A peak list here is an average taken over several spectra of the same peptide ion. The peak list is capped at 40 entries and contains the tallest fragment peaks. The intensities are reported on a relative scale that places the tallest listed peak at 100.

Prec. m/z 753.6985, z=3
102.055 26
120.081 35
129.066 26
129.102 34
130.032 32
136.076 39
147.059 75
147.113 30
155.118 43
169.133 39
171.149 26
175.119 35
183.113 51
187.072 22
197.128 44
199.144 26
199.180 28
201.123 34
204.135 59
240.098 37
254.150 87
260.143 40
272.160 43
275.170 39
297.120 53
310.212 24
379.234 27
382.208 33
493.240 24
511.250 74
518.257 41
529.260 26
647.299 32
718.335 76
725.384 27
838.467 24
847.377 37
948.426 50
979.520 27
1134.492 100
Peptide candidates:
- EQGLTPVLC[Propionamide]IGETEAENEAGK: 0.99
Cleavages seen: 12 of 20; Source protein: Triosephosphate isomerase (tpiA, P0A858)
Labelled peaks:
102.06	a1+
129.07	internal-AG
129.10	y1-H2O+
147.11	y1+
169.13	internal-PV-CO
187.07	internal-GE
197.13	internal-PV
204.14	y2+
240.10	b2-H2O+
254.15	internal-GLT-H2O
272.16	internal-GLT
275.17	y3+
297.12	b3-H2O+
310.21	internal-PVL
511.25	b5-H2O+
518.26	y5+
529.26	b5+
647.30	y6+
718.34	y7+
725.38	b7+
838.47	b8+
847.38	y8+
948.43	y9+
1134.49	y11+

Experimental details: The sample was sourced from Escherichia coli. Method used for fragmentation: HCD.